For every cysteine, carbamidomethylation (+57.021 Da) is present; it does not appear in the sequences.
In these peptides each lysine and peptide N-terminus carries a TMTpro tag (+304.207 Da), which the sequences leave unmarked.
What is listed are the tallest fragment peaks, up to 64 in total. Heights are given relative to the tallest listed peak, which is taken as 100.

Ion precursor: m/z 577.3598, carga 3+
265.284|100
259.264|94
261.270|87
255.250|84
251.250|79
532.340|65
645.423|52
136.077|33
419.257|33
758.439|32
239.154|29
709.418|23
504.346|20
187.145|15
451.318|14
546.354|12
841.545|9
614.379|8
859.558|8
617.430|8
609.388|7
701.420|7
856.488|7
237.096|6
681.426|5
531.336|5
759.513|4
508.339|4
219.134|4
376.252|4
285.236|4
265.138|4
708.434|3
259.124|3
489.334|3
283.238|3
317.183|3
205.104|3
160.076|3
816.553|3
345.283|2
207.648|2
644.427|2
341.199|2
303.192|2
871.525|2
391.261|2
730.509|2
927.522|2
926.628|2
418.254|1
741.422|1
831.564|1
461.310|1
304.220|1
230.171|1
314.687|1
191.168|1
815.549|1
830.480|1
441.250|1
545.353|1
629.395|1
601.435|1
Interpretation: NILLTIGSYK, confident
Modified residues: only the fixed ones
Precursor mass error: -3.4 ppm
Explained intensity: 32%
Order taken from the database: L4-T5
Annotation: 136.077 (imm Y) | 391.261 (a1) | 419.257 (b1) | 451.318 (y1) | 504.346 (a2) | 532.340 (b2) | 614.379 (y2) | 617.430 (a3) | 645.423 (b3) | 701.420 (y3) | 741.422 (y4-NH3) | 758.439 (y4) | 831.564 (a5) | 841.545 (b5-H2O) | 859.558 (b5) | 871.525 (y5)

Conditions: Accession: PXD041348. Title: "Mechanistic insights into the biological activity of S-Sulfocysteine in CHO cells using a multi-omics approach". Sample origin: Cricetulus griseus. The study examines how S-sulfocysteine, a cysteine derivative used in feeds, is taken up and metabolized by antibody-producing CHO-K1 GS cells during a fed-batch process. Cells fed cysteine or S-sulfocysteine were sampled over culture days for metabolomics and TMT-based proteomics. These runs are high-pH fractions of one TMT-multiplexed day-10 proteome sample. Experimental condition: run type: fraction series; strain: CHO-K1 GS; material: cells; extract: tryptic peptides, high pH reversed-phase fraction; fraction: fraction 4. Digestion protease: trypsin. Tandem mass spectra were obtained on timsTOF Pro.